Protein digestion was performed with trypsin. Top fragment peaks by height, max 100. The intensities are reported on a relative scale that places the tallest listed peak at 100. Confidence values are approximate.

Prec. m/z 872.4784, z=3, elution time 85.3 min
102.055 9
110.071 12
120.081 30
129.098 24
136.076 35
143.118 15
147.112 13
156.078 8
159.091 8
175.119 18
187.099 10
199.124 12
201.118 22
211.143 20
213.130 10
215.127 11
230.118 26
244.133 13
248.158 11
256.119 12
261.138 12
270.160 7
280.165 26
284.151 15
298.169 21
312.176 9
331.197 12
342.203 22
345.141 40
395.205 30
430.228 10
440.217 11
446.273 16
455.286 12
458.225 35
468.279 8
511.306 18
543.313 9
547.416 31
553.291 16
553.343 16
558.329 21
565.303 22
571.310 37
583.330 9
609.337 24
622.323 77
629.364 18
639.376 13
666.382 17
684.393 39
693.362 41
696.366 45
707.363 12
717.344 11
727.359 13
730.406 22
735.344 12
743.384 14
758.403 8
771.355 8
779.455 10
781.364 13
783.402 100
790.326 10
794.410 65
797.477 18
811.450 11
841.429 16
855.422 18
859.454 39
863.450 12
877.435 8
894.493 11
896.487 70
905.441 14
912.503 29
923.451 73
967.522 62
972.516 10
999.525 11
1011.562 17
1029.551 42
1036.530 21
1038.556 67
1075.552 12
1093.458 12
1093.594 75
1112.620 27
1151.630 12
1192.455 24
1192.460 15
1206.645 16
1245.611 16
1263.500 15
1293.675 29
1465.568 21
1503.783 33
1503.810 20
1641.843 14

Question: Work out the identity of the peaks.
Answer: 147.112: y1 +K | 248.158: y2 +T | 565.303: y5 +GIM(ox) | 622.323: y6 +G | 693.362: y7 +A | 794.410: y8 +T | 923.451: y9 +E | 1036.530: y10 +I | 1206.645: y12 +LG | 1293.675: y13 +S | 1503.810: y15 +PL | 345.141: b3 +TQD | 458.225: b4 +L | 571.310: b5 +L | 684.393: b6 +L | 797.477: b7 +L | 912.503: b8 +D | 1011.562: b9 +V | 1112.620: b10 +T | 331.197: y3-CH4SO | 558.329: y6-CH4SO | 629.364: y7-CH4SO | 730.406: y8-CH4SO | 859.454: y9-CH4SO | 905.441: y9-H2O | 1029.551: y11-CH4SO | 1075.552: y11-H2O | 440.217: b4-H2O | 553.291: b5-H2O | 666.382: b6-H2O | 894.493: b8-H2O | 430.228: a4 | 543.313: a5 | 342.203: internal DLL | 455.286: internal DLLL | 468.279: internal PLSLG | 102.055: Imm-E

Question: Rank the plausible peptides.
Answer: TQDLLLLDVTPLSLGIETAGGIM(ox)TK [firm]

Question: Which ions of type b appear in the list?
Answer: b3, b4, b5, b6, b7, b8, b9 and b10.